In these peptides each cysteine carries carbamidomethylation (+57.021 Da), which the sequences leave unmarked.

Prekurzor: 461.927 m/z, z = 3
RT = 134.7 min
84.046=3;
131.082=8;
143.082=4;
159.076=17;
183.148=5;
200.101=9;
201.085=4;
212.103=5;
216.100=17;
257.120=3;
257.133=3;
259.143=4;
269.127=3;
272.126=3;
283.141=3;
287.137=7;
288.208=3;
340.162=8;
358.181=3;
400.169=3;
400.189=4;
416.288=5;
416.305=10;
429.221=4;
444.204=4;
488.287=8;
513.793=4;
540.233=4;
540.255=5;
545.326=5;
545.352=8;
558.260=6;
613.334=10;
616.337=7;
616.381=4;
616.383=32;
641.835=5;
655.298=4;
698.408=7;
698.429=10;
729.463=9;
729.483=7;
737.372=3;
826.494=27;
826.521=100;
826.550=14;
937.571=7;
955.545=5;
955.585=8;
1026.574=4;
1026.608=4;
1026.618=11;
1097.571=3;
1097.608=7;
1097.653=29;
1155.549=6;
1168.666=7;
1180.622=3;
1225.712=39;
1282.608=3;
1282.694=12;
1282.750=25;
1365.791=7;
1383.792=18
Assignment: TGGAAAEPLAELRK
Confidence in the match: 99%
Intensity explained: 58%
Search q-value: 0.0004
Order not shown by the fragments: L12-K14
Peak assignments: 416.305 = y3; 545.352 = y4; 616.381 = y5; 729.463 = y6; 826.521 = y7; 955.545 = y8; 1026.608 = y9; 513.793 = y9^2+; 1097.653 = y10; 1168.666 = y11; 1225.712 = y12; 613.334 = y12^2+; 1282.694 = y13; 641.835 = y13^2+; 159.076 = b2; 216.100 = b3; 287.137 = b4; 358.181 = b5; 429.221 = b6; 558.260 = b7; 655.298 = b8; 937.571 = y8-18; 269.127 = b4-18; 340.162 = b5-18; 540.233 = b7-18; 131.082 = a2; 259.143 = a4; 143.082 = internal-AA; 200.101 = internal-GAA; 201.085 = internal-AE; 272.126 = internal-AAE; 84.046 = immonium E-18

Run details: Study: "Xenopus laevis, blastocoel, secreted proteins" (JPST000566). Derived from Xenopus laevis. Proteome analysis of blastocoel fluid from Xenopus laevis embryos to identify secreted proteins, using sensitive nanoLC-MS/MS with miniaturized spray columns. NanoLC-MS/MS with miniaturized spray columns on Orbitrap Fusion Lumos, TripleTOF 5600 or Q Exactive. The digestion used trypsin.